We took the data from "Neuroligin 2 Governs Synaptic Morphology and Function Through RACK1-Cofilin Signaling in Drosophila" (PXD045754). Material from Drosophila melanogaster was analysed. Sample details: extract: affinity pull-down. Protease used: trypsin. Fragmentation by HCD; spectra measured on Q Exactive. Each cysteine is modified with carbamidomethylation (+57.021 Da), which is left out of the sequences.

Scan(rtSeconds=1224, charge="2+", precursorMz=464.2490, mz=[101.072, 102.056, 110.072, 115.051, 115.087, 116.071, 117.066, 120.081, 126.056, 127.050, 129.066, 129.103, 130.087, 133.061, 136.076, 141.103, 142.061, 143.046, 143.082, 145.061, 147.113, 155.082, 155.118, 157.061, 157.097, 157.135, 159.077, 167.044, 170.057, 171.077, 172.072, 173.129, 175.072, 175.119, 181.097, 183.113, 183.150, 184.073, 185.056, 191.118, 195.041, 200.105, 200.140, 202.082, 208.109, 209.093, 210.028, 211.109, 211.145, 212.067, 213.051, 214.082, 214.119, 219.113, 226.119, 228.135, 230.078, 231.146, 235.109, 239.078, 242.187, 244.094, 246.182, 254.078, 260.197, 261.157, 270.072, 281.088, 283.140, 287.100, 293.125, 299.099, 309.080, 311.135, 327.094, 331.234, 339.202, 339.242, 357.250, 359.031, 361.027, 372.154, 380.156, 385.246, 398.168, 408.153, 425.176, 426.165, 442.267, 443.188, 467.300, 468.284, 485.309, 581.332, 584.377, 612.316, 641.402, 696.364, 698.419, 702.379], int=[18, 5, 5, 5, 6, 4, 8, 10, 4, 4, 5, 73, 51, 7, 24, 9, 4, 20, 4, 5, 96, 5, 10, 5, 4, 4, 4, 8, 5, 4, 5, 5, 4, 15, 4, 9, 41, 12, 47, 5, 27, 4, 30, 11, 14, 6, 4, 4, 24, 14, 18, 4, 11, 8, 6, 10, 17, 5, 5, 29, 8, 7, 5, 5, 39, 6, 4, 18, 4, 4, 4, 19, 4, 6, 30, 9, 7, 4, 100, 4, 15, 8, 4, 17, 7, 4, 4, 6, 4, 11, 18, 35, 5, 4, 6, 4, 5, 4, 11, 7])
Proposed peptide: DNGGVQPLK (prob. 99%)
Mods: none; Error: +1.4 ppm; Share of listed intensity explained: 47%; Bonds covered: 7 of 8; Precursor neutral mass: 926.483 Da; Order not shown by the fragments: D1-N2
Assignments: 101.07 [immonium Q], 129.10 [y1-H2O], 130.09 [y1-NH3], 147.11 [y1], 202.08 [a2], 212.07 [b2-H2O], 213.05 [b2-NH3], 214.12 [int(GGV)], 230.08 [b2], 242.19 [y2-H2O], 260.20 [y2], 270.07 [b3-NH3], 287.10 [b3], 327.09 [b4-NH3], 339.20 [int(QPL)], 339.24 [y3-H2O], 357.25 [y3], 425.18 [b5-H2O], 426.17 [b5-NH3], 443.19 [b5], 467.30 [y4-H2O], 468.28 [y4-NH3], 485.31 [y4], 584.38 [y5], 641.40 [y6], 698.42 [y7]